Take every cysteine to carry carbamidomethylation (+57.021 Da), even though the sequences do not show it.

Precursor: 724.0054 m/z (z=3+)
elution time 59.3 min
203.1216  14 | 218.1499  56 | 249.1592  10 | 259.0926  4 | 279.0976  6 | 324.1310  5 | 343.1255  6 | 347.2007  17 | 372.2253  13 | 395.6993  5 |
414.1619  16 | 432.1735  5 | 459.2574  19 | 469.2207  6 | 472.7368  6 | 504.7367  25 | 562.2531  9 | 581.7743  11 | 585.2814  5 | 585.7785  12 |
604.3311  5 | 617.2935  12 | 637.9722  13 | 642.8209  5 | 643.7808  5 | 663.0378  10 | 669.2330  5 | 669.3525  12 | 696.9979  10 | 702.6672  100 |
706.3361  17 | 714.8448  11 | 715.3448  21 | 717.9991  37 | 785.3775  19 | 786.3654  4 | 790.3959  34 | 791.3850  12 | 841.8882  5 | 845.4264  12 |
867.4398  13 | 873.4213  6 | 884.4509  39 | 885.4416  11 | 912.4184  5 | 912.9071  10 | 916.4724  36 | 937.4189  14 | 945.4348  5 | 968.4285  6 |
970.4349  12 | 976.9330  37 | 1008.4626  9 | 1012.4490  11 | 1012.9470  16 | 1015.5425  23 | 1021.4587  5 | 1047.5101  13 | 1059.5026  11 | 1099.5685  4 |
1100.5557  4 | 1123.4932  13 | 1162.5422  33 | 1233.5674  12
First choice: EELREQVYDAM[Oxidation]GEKEEAK - confident, 99%
Mods: oxidation on M11; Precursor error: +2.2 ppm; Share of listed intensity explained: 60%; From protein: Nuclear autoantigenic sperm protein (NASP, P49321); Residues the ladder does not order: L3-Q6, G12-E13, K14-E15
Explained peaks:
203.1216  14 <?> | 218.1499  56 <y2> | 249.1592  10 <?> | 259.0926  4 <b2> | 279.0976  6 <int YD> | 324.1310  5 <?> | 343.1255  6 <?> | 347.2007  17 <?> | 372.2253  13 <?> | 395.6993  5 <y7++> |
414.1619  16 <?> | 432.1735  5 <?> | 459.2574  19 <?> | 469.2207  6 <y8++> | 472.7368  6 <y9-CH4SO++> | 504.7367  25 <y9++> | 562.2531  9 <y10++> | 581.7743  11 <b9++> | 585.2814  5 <?> | 585.7785  12 <?> |
604.3311  5 <y5> | 617.2935  12 <b10++> | 637.9722  13 <y16+++> | 642.8209  5 <?> | 643.7808  5 <y11++> | 663.0378  10 <?> | 669.2330  5 <?> | 669.3525  12 <?> | 696.9979  10 <?> | 702.6672  100 <parent-CH4SO+++> |
706.3361  17 <?> | 714.8448  11 <?> | 715.3448  21 <?> | 717.9991  37 <parent-H2O+++> | 785.3775  19 <b6> | 786.3654  4 <?> | 790.3959  34 <y7> | 791.3850  12 <?> | 841.8882  5 <?> | 845.4264  12 <?> |
867.4398  13 <?> | 873.4213  6 <?> | 884.4509  39 <b7> | 885.4416  11 <?> | 912.4184  5 <b15++> | 912.9071  10 <?> | 916.4724  36 <?> | 937.4189  14 <y8> | 945.4348  5 <?> | 968.4285  6 <b16-NH3++> |
970.4349  12 <?> | 976.9330  37 <b16++> | 1008.4626  9 <y9> | 1012.4490  11 <b17++> | 1012.9470  16 <b17++ M+1> | 1015.5425  23 <?> | 1021.4587  5 <?> | 1047.5101  13 <b8> | 1059.5026  11 <y10-CH4SO> | 1099.5685  4 <?> |
1100.5557  4 <?> | 1123.4932  13 <y10> | 1162.5422  33 <b9> | 1233.5674  12 <b10>

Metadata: Origin (species): Homo sapiens. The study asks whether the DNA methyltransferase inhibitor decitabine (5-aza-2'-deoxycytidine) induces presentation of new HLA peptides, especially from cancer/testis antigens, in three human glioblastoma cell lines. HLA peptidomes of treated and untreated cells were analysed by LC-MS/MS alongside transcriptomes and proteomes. Recorded for this sample: material: glioblastoma cell line cells. Dissociation method: HCD.